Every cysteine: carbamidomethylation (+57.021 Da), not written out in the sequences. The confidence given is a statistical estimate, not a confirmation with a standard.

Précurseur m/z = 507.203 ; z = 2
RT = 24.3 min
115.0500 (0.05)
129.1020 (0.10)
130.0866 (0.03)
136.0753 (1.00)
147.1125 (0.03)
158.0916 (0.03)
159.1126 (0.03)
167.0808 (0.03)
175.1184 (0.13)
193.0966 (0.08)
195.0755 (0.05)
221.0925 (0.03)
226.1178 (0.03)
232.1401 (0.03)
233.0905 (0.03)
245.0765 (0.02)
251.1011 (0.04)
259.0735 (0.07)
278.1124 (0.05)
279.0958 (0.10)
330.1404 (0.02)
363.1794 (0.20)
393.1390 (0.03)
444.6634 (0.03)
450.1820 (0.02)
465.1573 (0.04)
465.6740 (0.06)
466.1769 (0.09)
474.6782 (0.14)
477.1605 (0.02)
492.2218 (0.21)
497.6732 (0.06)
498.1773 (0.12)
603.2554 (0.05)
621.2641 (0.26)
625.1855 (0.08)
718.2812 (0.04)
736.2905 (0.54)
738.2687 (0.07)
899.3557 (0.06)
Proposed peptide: GGYDEEGMR
Est. probability: 99%
Mods: none; Chemical formula: C40H60N12O17S; Calculated monoisotopic mass: 1012.3920 Da; Matched intensity: 73%; Backbone bonds with an ion: 6 of 8; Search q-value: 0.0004; Species: Marchantia polymorpha; Measured neutral mass: 1012.391 Da; Order taken from the database: G7-M8
Fragment annotation: 175.1184 (y1), 363.1794 (y3), 492.2218 (y4), 621.2641 (y5), 736.2905 (y6), 899.3557 (y7), 450.1820 (y7^2+), 115.0500 (b2), 278.1124 (b3), 393.1390 (b4), 158.0916 (y1-NH3), 603.2554 (y5-H2O), 718.2812 (y6-H2O), 193.0966 (GY-CO internal), 221.0925 (GY internal), 245.0765 (DE internal), 251.1011 (YD-CO internal), 279.0958 (YD internal), 465.1573 (GYDE internal), 136.0753 (imm(Y))

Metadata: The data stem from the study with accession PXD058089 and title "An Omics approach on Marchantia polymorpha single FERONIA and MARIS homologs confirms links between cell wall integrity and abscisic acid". The sample was prepared from Marchantia polymorpha. Experimental condition: run type: fraction series; material: thallus with rhizoids; pooled conditions: Tak-1, Tak-2, Mpfer-1, Mpmri-1; extract: strong cation exchange fractionation; fraction: SCX fraction 5. Protease for the digest: trypsin. MS instrument: Q Exactive Plus | fragmentation: HCD.